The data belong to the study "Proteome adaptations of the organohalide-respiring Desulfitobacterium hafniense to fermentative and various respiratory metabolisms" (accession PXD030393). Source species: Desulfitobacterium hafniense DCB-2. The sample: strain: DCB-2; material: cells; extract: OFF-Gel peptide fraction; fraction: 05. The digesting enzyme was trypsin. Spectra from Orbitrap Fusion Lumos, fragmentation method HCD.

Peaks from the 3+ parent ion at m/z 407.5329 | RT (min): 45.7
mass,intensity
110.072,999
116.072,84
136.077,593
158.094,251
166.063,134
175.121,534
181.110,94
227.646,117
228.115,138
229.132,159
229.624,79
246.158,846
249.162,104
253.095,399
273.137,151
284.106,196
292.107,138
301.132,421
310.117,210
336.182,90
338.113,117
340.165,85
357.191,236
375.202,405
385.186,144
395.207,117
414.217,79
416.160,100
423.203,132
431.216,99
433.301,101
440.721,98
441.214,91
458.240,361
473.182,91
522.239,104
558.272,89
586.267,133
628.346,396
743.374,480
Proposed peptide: LYHDGLM[Oxidation]EAR (confidence 0.99)
Modified residues: oxidation on M7
From protein: tryptophan synthase (Dhaf_0861, B8FX38)
Position in protein: 353-362
Protein's organism: Desulfitobacterium hafniense
Precursor neutral mass: 1219.577 Da
Order taken from the database: L1-H3, D4-G5
Peaks accounted for:
  175.12 y1 +R
  246.16 y2 +A
  375.20 y3 +E
  522.24 y4 +M[Oxidation]
  414.22 b3 +LYH
  586.27 b5 +DG
  158.09 y1-17
  229.13 y2-17
  357.19 y3-18
  458.24 y4-64
  628.35 y6-64
  743.37 y7-64
  249.16 a2
  558.27 a5
  253.10 internal-HD
  273.14 internal-YH-28
  301.13 internal-YH
  310.12 internal-HDG
  416.16 internal-YHD
  423.20 internal-HDGL
  473.18 internal-YHDG
  110.07 immonium H
  136.08 immonium Y